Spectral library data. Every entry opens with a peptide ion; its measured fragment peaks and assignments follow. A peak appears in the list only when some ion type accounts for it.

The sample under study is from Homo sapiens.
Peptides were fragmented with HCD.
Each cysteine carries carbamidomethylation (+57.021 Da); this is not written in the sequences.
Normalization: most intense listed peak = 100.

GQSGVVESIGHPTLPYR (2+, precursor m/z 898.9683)
[110.072,11] [imm(H)]
[136.075,6] [imm(Y)]
[169.061,10] [b2-NH3]
[175.119,21] [y1]
[183.149,10] [internal LP-CO]
[186.088,23] [b2]
[211.144,12] [internal LP]
[244.129,22] [internal SGV]
[255.108,7] [b3-H2O]
[273.118,12] [b3]
[312.130,7] [b4-H2O]
[330.140,7] [b4]
[343.198,8] [internal SGVV]
[401.214,11] [a5]
[411.196,5] [b5-H2O]
[418.209,6] [y3-NH3]
[429.209,15] [b5]
[435.235,45] [y3]
[548.317,7] [y4]
[684.868,16] [y12²⁺]
[746.419,100] [y6]
[762.912,6] [y14²⁺]
[806.430,10] [y15²⁺]
[883.480,22] [y7]
[889.964,5] [p-H2O²⁺]
[890.455,8] [p-NH3²⁺]
[940.499,55] [y8]
[1023.523,9] [a11]
[1033.512,5] [b11-H2O]
[1051.516,21] [b11]
[1053.587,16] [y9]
[1140.618,39] [y10]
[1269.660,43] [y11]
[1362.691,8] [b14]
[1368.729,42] [y12]
[1611.850,10] [y15]
Match confidence: confident, 99%

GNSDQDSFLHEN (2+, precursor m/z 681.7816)
[101.071,21] [imm(Q)]
[102.055,11] [imm(E)]
[110.072,34] [imm(H)]
[120.081,31] [imm(F)]
[133.061,17] [y1]
[155.045,35] [b2-NH3]
[172.072,70] [b2]
[202.082,6] [internal NS]
[203.066,11] [internal SD]
[241.092,12] [b3-H2O]
[242.077,19] [b3-NH3]
[244.093,30] [y2-H2O]
[251.150,16] [internal LH]
[259.105,25] [b3]
[267.109,33] [internal HE]
[357.103,22] [b4-NH3]
[374.129,13] [b4]
[380.195,9] [internal LHE]
[399.162,100] [y3]
[485.160,5] [b5-NH3]
[486.212,13] [y8-H2O²⁺]
[495.220,6] [y8²⁺]
[512.247,36] [y4]
[659.317,29] [y5]
[728.333,13] [y6-H2O]
[729.323,19] [y6-NH3]
[746.345,47] [y6]
[843.359,11] [y7-H2O]
[861.372,55] [y7]
[972.405,36] [y8-NH3]
[1087.443,5] [y9-NH3]
[1104.463,19] [y9]
Match confidence: confident, 99%

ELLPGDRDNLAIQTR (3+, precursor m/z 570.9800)
[127.087,1] [internal PG-CO]
[155.081,2] [internal PG]
[175.118,6] [y1]
[215.138,35] [a2]
[225.122,7] [b2-H2O]
[243.133,26] [b2]
[259.140,1] [y2-NH3]
[276.166,2] [y2]
[338.206,1] [b3-H2O]
[404.224,5] [y3]
[452.571,11] [y12³⁺]
[517.308,8] [y4]
[543.802,7] [y9²⁺]
[588.346,8] [y5]
[601.316,2] [y10²⁺]
[629.827,13] [y11²⁺]
[655.279,3] [internal PGDRDN]
[669.343,3] [y12-H2O²⁺]
[669.841,10] [y12-NH3²⁺]
[678.353,100] [y12²⁺]
[701.430,2] [y6]
[725.893,2] [y13-H2O²⁺]
[726.382,2] [y13-NH3²⁺]
[734.895,14] [y13²⁺]
[815.474,3] [y7]
[930.496,1] [y8]
[992.484,1] [b9-H2O]
Match confidence: fairly confident, 90%